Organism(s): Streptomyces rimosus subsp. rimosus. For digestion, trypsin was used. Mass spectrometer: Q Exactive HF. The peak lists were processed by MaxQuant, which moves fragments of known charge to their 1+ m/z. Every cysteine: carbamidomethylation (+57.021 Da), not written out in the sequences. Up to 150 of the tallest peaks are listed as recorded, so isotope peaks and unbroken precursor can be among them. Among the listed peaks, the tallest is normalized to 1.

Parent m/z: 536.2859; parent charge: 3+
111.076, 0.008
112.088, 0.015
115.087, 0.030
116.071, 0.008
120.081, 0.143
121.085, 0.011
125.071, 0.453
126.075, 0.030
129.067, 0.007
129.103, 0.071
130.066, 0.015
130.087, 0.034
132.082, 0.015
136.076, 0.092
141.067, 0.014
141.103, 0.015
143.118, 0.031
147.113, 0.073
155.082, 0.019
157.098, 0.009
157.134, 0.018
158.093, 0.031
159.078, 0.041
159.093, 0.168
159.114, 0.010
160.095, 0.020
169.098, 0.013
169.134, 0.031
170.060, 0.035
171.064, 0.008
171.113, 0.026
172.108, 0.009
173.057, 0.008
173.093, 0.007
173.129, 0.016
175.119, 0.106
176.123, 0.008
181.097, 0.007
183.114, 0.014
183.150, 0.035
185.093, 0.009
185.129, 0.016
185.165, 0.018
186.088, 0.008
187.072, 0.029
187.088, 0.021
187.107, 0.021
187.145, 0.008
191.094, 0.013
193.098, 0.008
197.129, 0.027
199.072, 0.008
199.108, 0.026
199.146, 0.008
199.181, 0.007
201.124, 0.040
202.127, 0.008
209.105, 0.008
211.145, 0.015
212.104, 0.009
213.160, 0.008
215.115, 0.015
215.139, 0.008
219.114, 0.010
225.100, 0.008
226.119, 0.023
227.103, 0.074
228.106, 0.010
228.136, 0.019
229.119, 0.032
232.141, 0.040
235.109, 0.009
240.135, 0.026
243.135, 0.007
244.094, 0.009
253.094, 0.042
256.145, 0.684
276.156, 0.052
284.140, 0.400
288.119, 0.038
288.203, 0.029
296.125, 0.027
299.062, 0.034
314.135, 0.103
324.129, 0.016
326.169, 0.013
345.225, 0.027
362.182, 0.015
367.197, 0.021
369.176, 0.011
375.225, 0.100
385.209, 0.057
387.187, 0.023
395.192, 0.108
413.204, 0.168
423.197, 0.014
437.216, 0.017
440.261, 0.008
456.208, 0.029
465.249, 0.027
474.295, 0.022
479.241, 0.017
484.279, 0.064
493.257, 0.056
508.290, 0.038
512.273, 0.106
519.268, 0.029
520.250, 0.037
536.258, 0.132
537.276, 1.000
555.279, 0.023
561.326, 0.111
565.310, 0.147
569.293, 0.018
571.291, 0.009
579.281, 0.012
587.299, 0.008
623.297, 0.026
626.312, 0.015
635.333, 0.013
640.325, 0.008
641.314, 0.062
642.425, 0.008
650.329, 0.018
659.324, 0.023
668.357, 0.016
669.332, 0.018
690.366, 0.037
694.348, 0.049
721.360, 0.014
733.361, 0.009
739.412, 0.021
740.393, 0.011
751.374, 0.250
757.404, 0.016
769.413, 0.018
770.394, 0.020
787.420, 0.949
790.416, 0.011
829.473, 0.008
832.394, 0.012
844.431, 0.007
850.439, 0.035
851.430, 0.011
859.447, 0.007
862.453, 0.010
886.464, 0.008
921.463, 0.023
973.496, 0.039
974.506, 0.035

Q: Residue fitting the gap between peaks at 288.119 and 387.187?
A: The spacing of 99.068 matches valine (V), whose residue mass is 99.068.

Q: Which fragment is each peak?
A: 175.119 is y1 +R | 232.141 is y2 +G | 345.225 is y3 +L | 508.290 is y4 +Y | 565.310 is y5 +G | 694.348 is y6 +E | 751.374 is y7 +G | 850.439 is y8 +V | 159.078 is b2 +TG | 288.119 is b3 +E | 387.187 is b4 +V | 587.299 is b6 +LS | 757.404 is b8 +VA | 158.093 is y1-17 | 215.115 is y2-17 | 733.361 is y7-18 | 141.067 is b2-18 | 369.176 is b4-18 | 569.293 is b6-18 | 668.357 is b7-18 | 112.088 is Imm-R-17 | 136.076 is Imm-Y | 176.123 is y1 iso1

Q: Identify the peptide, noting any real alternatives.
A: TGEVLSVAVGEGYLGR
Reliability: near certain

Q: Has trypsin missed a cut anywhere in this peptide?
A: No, none.